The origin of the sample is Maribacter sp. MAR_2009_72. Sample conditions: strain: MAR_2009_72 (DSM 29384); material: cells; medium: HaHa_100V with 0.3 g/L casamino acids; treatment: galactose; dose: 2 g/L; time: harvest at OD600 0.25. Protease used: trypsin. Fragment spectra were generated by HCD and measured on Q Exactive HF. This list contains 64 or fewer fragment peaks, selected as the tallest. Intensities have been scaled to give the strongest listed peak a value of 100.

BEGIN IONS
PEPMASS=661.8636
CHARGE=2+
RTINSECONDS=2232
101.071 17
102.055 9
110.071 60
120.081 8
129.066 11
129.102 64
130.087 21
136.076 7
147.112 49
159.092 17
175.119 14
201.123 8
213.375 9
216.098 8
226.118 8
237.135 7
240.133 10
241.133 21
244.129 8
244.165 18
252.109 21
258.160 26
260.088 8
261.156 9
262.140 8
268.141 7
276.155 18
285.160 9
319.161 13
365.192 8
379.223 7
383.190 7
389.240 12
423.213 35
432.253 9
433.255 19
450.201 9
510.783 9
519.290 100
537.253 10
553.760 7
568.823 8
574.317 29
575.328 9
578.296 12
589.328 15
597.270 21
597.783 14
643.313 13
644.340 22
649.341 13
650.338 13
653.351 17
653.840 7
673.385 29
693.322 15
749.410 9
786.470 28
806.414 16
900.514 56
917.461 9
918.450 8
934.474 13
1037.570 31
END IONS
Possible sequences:
* WVHNIVGQIEK (0.99)
Elemental formula: C61H95N17O16; Theoretical neutral mass: 1321.7143 Da; Explained intensity: 63%; Bonds covered: 9 of 10; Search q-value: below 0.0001; Measured neutral mass: 1321.713 Da; Stretches of unproven order: G7-Q8
Peak annotations:
147.112 y(1)
276.155 y(2)
389.240 y(3)
574.317 y(5)
673.385 y(6)
786.470 y(7)
900.514 y(8)
1037.570 y(9)
519.290 y(9)++
568.823 y(10)++
423.213 b(3)
537.253 b(4)
650.338 b(5)
749.410 b(6)
129.102 y(1)-H2O
130.087 y(1)-NH3
268.141 b(2)-H2O
917.461 b(8)-NH3
258.160 a(2)
653.351 parent-NH3++
237.135 int VH
252.109 int HN
365.192 int HNI
101.071 imm(Q)
102.055 imm(E)
110.071 imm(H)
159.092 imm(W)